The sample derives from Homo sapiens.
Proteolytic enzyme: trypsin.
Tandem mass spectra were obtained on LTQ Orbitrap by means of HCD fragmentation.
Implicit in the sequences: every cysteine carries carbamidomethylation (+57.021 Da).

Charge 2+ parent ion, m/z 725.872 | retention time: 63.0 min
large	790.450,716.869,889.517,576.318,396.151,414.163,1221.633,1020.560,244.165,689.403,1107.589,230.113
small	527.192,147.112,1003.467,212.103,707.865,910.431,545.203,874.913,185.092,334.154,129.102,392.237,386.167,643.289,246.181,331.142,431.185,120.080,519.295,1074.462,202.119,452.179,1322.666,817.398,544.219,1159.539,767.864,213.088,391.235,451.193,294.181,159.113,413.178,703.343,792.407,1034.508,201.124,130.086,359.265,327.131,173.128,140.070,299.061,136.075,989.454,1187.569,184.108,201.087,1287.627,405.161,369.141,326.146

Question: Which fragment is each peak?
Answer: 147.112 is y1 +K, 246.181 is y2 +V, 359.265 is y3 +L, 519.295 is y4 +C, 576.318 is y5 +G, 689.403 is y6 +L, 790.450 is y7 +T, 889.517 is y8 +V, 1020.560 is y9 +M, 1107.589 is y10 +S, 1221.633 is y11 +N, 230.113 is b2 +QT, 431.185 is b4 +NS, 129.102 is y1-H2O, 130.086 is y1-NH3, 212.103 is b2-H2O, 213.088 is b2-NH3, 326.146 is b3-H2O, 327.131 is b3-NH3, 413.178 is b4-H2O, 414.163 is b4-NH3, 544.219 is b5-H2O, 545.203 is b5-NH3, 643.289 is b6-H2O, 1074.462 is b10-H2O, 202.119 is a2, 716.869 is prec-H2O++, 173.128 is int. VT-CO, 201.124 is int. VT, 331.142 is int. LGC

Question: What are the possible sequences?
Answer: QTNSMVTLGCLVK, probability 0.99

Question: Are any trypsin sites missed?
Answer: No missed cleavages.

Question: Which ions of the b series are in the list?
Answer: b2 and b4.

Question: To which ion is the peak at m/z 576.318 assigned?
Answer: Peak at m/z 576.318, assigned y5: the last 5 residues (GCLVK), charge 1+.

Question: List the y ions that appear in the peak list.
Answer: y1, y2, y3, y4, y5, y6, y7, y8, y9, y10 and y11.